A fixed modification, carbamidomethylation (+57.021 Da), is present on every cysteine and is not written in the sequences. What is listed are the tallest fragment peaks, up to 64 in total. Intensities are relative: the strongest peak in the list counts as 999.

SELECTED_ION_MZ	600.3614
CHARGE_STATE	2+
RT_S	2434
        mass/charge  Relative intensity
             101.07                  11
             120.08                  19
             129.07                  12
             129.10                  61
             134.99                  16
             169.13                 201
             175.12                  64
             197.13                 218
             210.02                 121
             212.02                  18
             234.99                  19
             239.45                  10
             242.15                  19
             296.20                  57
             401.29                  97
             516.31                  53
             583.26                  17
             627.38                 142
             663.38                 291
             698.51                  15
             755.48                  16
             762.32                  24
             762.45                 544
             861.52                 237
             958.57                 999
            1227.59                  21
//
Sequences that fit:
1) GALPVVFDLLR (confidence 99%)
Modified residues: none; Formula: C57H94N14O14; Mass error: +0.7 ppm; Explained intensity: 85%; Cleavages seen: 8 of 10; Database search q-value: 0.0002; Protein match: Vacuolar protein 8 (ACA1_119230, L8HMP1); Residues the ladder does not order: G1-A2
Matched peaks: [(101.07, "a2"), (120.08, "Imm-F"), (129.07, "b2"), (169.13, "int(PV-CO)"), (175.12, "y1"), (197.13, "int(PV)"), (242.15, "b3"), (296.20, "int(PVV)"), (401.29, "y3"), (516.31, "y4"), (663.38, "y5"), (762.45, "y6"), (861.52, "y7"), (958.57, "y8")]

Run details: The sample is from Acanthamoeba castellanii str. Neff. Sample conditions: strain: Neff; material: purified mature cyst walls. Proteins were subjected to digestion with trypsin.